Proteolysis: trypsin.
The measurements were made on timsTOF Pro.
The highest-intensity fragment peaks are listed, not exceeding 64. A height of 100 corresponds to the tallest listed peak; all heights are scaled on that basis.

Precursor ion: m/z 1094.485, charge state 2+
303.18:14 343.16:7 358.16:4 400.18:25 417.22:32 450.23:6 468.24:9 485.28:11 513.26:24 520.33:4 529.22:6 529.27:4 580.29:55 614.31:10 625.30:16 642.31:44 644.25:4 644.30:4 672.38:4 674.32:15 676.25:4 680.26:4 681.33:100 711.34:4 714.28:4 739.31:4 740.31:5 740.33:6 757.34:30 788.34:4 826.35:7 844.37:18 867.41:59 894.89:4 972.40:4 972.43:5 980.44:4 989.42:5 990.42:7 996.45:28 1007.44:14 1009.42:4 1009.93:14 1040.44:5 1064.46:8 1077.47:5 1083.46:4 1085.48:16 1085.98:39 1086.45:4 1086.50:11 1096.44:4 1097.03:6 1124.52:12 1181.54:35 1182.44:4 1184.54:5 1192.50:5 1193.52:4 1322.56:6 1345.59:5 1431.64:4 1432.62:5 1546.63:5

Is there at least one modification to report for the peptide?
The answer is no.

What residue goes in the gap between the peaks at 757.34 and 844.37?
gap=87.03; residue=serine (S); residue mass=87.03

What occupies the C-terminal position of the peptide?
R (arginine).

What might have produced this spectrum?
GLNDLEDSYGQEWTYNQR (confident, 99%)

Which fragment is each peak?
- y5, 681.33
- y6, 867.41
- y4, 580.29
- b6, 642.31
- parent-17(2+), 1085.98
- y9, 1181.54
- y3, 417.22
- b7, 757.34
- y7, 996.45
- b4, 400.18
- b5, 513.26
- b8, 844.37
- parent-18(2+), 1085.48
- y2, 303.18
- b9, 1007.44
- y8, 1124.52
- a5, 485.28
- a6, 614.31
- b10, 1064.46
- int(LND), 343.16
- b9-17, 990.42
- b8-18, 826.35
- y12, 1546.63
- b9-18, 989.42
- b7-17, 740.31
- b11, 1192.50
- y16(2+), 1009.42
- y14(2+), 894.89
- int(DLE), 358.16
- b7-18, 739.31
- y11, 1431.64